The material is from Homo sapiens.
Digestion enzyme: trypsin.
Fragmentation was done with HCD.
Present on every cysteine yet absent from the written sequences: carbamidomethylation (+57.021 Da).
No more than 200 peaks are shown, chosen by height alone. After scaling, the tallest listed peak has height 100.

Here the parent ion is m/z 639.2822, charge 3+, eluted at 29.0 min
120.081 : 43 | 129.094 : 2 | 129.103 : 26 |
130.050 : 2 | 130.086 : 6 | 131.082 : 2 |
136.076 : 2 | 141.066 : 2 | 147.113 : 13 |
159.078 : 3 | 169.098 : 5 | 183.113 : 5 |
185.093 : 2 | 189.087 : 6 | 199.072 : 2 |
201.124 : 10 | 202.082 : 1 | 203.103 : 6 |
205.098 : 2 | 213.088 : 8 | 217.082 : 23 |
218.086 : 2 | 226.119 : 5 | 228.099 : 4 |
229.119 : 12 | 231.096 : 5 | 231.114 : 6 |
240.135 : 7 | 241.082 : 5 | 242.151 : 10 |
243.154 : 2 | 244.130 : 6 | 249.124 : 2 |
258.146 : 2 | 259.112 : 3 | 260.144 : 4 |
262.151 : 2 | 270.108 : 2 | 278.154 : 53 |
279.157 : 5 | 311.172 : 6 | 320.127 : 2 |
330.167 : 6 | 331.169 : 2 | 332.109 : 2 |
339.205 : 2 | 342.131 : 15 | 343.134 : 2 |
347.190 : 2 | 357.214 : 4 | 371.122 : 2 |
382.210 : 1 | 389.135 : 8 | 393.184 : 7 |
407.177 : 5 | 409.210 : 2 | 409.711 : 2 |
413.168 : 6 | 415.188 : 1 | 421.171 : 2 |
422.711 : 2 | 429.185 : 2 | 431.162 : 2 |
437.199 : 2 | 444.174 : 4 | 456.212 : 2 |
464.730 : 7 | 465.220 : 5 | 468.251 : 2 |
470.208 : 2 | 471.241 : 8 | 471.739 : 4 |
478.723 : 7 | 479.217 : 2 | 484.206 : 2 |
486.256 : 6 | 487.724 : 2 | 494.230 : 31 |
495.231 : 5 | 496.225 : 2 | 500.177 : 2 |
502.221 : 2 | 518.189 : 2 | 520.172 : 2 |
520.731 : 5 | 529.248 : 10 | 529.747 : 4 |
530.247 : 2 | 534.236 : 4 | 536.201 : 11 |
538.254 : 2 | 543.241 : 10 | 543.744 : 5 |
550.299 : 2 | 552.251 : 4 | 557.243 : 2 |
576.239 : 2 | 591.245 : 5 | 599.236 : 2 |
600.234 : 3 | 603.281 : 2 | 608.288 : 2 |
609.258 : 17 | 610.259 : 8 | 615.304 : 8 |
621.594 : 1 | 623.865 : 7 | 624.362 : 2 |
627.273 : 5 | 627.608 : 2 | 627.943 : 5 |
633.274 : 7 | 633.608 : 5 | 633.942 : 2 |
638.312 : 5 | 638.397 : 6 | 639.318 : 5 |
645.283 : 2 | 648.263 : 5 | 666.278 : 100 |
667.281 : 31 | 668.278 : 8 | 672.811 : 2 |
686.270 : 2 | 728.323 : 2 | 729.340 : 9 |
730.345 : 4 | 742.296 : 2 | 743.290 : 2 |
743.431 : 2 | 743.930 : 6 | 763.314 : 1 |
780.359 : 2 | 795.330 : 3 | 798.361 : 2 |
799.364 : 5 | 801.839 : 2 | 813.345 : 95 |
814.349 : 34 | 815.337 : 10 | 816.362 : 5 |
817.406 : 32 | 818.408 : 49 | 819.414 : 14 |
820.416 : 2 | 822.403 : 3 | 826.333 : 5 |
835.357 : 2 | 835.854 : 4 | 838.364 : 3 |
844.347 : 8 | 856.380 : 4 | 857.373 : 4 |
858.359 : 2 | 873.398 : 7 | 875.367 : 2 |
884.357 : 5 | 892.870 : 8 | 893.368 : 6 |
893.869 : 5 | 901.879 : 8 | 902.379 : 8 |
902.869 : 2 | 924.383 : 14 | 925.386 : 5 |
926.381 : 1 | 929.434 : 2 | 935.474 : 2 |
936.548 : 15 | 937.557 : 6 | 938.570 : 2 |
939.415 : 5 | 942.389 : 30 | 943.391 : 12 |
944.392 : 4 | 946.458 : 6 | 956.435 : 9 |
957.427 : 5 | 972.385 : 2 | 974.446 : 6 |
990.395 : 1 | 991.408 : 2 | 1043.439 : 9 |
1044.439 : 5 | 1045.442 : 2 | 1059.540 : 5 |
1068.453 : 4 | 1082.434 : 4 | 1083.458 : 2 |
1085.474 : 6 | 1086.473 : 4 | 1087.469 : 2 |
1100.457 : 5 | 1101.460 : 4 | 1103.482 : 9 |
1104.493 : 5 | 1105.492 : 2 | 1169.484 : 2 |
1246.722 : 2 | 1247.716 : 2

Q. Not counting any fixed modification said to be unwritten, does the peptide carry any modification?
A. Modifications to report: none.

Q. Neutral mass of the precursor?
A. Take the m/z, subtract 1.00728, multiply what remains by 3, and you get 1914.825 Da.

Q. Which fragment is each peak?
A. [(147.11, "y1 +K"), (278.15, "y2 +M"), (393.18, "y3 +D"), (494.23, "y4 +T"), (609.26, "y5 +D"), (666.28, "y6 +G"), (813.35, "y7 +F"), (407.18, "y7^2"), (942.39, "y8 +E"), (1043.44, "y9 +T"), (1100.46, "y10 +G"), (901.88, "y16^2"), (229.12, "b2 +ID"), (357.21, "b3 +K"), (486.26, "b4 +E"), (615.30, "b5 +E"), (729.34, "b6 +N"), (873.40, "b8 +SG"), (437.20, "b8^2"), (974.45, "b9 +T"), (487.72, "b9^2"), (1103.48, "b10 +E"), (552.25, "b10^2"), (129.10, "y1-H2O"), (130.09, "y1-NH3"), (260.14, "y2-H2O"), (591.25, "y5-H2O"), (648.26, "y6-H2O"), (795.33, "y7-H2O"), (924.38, "y8-H2O"), (1169.48, "y11-H2O"), (835.36, "y15-H2O^2"), (835.85, "y15-NH3^2"), (892.87, "y16-H2O^2"), (339.21, "b3-H2O"), (468.25, "b4-H2O"), (798.36, "b7-H2O"), (856.38, "b8-NH3"), (956.44, "b9-H2O"), (478.72, "b9-H2O^2"), (479.22, "b9-NH3^2"), (1085.47, "b10-H2O"), (543.24, "b10-H2O^2"), (645.28, "b12-H2O^2"), (201.12, "a2"), (633.27, "precursor-H2O^3"), (131.08, "internal GT-CO"), (141.07, "internal GT-H2O"), (159.08, "internal GT"), (189.09, "internal DT-CO"), (199.07, "internal DT-H2O"), (202.08, "internal NS"), (203.10, "internal TE-CO"), (205.10, "internal FG"), (213.09, "internal TE-H2O"), (217.08, "internal DT"), (231.10, "internal TE"), (240.14, "internal KE-H2O"), (244.13, "internal DK"), (258.15, "internal KE"), (320.13, "internal FGD"), (332.11, "internal DTD"), (421.17, "internal FGDT"), (120.08, "imm(F)"), (218.09, "internal DT M+1"), (279.16, "y2 M+1"), (495.23, "y4 M+1"), (543.74, "b10-H2O^2 M+1"), (610.26, "y5 M+1"), (633.61, "precursor-H2O^3 M+1"), (633.94, "precursor-H2O^3 M+2"), (667.28, "y6 M+1"), (730.35, "b6 M+1"), (814.35, "y7 M+1"), (893.37, "y16-H2O^2 M+1"), (893.87, "y16-H2O^2 M+2"), (902.38, "y16^2 M+1"), (925.39, "y8-H2O M+1"), (926.38, "y8-H2O M+2"), (943.39, "y8 M+1"), (944.39, "y8 M+2"), (1044.44, "y9 M+1"), (1045.44, "y9 M+2"), (1086.47, "b10-H2O M+1"), (1087.47, "b10-H2O M+2"), (1101.46, "y10 M+1"), (1104.49, "b10 M+1"), (1105.49, "b10 M+2")]

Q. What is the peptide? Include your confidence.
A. {"IDKEENSGTEFGDTDMK": "near certain"}

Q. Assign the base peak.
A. Ion: y6. m/z: 666.278. Corresponds to the last 6 residues (GDTDMK), charge 1+.

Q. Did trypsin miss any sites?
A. No cut occurred after K3, so the count is 1.